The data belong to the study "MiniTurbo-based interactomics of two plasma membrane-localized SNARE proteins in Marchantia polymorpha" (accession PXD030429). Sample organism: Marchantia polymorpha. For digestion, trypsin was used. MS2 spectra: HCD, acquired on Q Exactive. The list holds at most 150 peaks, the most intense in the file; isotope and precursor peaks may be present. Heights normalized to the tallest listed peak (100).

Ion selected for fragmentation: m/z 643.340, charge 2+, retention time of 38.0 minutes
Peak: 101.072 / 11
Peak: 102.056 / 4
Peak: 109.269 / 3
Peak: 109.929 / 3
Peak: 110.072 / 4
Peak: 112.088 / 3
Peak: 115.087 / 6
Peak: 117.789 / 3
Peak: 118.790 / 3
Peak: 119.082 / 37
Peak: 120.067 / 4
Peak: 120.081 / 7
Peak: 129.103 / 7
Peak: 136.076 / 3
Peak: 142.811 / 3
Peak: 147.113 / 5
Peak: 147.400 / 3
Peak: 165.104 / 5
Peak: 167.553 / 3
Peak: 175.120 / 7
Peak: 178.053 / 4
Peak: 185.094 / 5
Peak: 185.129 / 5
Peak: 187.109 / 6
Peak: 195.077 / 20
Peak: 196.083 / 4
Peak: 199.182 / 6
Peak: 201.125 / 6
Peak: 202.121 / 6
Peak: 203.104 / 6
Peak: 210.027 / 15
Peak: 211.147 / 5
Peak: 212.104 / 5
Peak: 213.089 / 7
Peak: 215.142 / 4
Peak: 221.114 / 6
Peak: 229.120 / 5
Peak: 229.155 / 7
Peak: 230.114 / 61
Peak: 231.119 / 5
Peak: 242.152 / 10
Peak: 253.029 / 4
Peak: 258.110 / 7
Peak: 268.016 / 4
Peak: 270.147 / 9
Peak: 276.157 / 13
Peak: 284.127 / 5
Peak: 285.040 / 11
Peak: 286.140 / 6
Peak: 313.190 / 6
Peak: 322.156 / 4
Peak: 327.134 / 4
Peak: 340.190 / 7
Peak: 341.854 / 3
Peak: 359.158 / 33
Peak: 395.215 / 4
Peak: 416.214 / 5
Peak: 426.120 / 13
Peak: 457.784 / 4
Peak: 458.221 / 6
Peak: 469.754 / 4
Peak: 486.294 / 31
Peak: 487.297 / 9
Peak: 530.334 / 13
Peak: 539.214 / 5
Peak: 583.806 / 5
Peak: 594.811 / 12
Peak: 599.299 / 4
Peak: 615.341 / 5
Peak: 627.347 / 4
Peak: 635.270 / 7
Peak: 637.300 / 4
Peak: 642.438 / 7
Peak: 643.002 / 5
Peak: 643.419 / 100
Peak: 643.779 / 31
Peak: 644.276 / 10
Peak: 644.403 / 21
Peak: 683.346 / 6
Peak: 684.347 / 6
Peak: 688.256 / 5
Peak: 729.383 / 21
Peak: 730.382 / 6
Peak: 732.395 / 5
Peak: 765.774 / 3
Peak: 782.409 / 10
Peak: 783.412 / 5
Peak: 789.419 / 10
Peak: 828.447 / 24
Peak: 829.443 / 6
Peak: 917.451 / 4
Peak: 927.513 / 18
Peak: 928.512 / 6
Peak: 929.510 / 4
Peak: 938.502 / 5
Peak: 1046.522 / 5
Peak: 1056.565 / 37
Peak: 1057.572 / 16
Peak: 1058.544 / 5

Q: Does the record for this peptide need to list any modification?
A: Modifications to report: none.

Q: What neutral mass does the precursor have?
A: By the relation M = (m/z − 1.00728) × 2, M is 1284.665 Da.

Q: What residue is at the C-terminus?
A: It is lysine (K).

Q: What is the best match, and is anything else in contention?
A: TQEVVNEPLEK (confidence 0.90)

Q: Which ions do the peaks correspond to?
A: 147.113 [y1], 276.157 [y2], 486.294 [y4], 615.341 [y5], 729.383 [y6], 828.447 [y7], 927.513 [y8], 1056.565 [y9], 230.114 [b2], 359.158 [b3], 458.221 [b4], 129.103 [y1-H2O], 583.806 [y10-H2O^2+], 212.104 [b2-H2O], 213.089 [b2-NH3], 202.121 [a2], 313.190 [VVN internal], 340.190 [EPL internal], 101.072 [imm Q], 102.056 [imm E], 231.119 [b2 isotope], 487.297 [y4 isotope], 730.382 [y6 isotope], 829.443 [y7 isotope], 928.512 [y8 isotope], 929.510 [y8 2nd isotope], 1057.572 [y9 isotope]

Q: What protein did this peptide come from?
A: Srp40 C-terminal domain-containing protein (Mp_7g14560, A0AAF6BZL0), residues 81 to 91; the same sequence is also encoded elsewhere (other genes: 1).